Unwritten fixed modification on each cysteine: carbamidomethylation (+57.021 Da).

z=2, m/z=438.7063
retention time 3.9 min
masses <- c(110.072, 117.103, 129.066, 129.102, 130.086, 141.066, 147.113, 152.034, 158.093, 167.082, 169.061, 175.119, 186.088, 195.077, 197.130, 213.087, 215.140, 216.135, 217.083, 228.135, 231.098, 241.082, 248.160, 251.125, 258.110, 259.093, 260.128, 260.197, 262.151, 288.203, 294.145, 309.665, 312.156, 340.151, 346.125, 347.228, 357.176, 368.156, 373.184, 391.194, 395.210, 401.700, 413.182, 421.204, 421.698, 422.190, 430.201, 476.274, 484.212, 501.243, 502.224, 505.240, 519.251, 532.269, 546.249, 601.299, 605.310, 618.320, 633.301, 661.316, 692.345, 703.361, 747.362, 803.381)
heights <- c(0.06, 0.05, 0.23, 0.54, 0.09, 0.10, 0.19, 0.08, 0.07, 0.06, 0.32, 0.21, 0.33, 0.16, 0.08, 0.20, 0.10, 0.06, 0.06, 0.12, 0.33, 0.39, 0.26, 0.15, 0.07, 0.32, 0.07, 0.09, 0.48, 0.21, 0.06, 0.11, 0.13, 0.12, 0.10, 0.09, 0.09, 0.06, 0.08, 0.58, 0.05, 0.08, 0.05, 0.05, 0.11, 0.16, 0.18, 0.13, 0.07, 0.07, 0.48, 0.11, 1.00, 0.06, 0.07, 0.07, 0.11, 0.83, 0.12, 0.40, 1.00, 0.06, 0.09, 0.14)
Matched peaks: [(175.12, "y1 +R"), (262.15, "y2 +S"), (391.19, "y3 +E"), (519.25, "y4 +Q"), (260.13, "y4(2+)"), (618.32, "y5 +V"), (309.67, "y5(2+)"), (747.36, "y6 +E"), (259.09, "b2 +EE"), (158.09, "y1-17"), (373.18, "y3-18"), (501.24, "y4-18"), (502.22, "y4-17"), (251.13, "y4-18(2+)"), (601.30, "y5-17"), (241.08, "b2-18"), (340.15, "b3-18"), (231.10, "a2"), (217.08, "ES internal"), (228.14, "VQ internal"), (258.11, "QE internal"), (357.18, "EVQ internal")]
Candidates, best first:
- EEVQESR, secure, 99%
Molecular formula: C34H57N11O16 | Precursor error: -0.5 ppm | Bond coverage: 6 of 6 | Stretches of unproven order: none

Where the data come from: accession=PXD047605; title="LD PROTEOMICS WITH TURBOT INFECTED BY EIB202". Organism(s): Scophthalmus maximus. Cleavage enzyme: trypsin. Run on Q Exactive HF, fragmented with HCD.